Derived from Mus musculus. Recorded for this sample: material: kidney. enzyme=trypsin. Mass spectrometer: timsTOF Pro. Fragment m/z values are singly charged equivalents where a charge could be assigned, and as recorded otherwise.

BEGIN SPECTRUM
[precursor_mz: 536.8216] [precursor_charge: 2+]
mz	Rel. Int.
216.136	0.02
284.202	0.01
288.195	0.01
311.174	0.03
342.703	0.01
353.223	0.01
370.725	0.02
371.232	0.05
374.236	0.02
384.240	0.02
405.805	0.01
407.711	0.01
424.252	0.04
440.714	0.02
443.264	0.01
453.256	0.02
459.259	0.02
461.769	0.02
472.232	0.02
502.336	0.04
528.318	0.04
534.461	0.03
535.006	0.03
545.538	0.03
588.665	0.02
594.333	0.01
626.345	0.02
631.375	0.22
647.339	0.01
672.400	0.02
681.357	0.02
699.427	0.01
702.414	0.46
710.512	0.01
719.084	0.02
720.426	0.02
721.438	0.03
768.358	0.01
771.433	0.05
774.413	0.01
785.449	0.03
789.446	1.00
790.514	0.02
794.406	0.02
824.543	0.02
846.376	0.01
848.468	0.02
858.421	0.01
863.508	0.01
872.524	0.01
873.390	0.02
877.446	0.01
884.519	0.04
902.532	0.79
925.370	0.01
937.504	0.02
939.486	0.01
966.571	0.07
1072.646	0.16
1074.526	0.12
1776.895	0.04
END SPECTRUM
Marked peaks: 502.336 [y3 +K[hydroxyisobutyryl]LR] | 631.375 [y4 +E] | 702.414 [y5 +A] | 789.446 [y6 +S] | 902.532 [y7 +L] | 284.202 [b3 +AVL] | 371.232 [b4 +S] | 785.449 [b7 +AEK[hydroxyisobutyryl]] | 342.703 [y5-H2O++] | 771.433 [y6-H2O] | 884.519 [y7-H2O] | 443.264 [y7-NH3++] | 353.223 [b4-H2O] | 424.252 [b5-H2O] | 528.318 [prec-NH3++]
Peptide call: AVLSAEK[hydroxyisobutyryl]LR (0.90)
Mods: hydroxyisobutyrylation on K7
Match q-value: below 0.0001
Taxon: Mus musculus
Measured neutral mass: 1071.629 Da
Order not fixed by the main ion series: A1-V2, L8-R9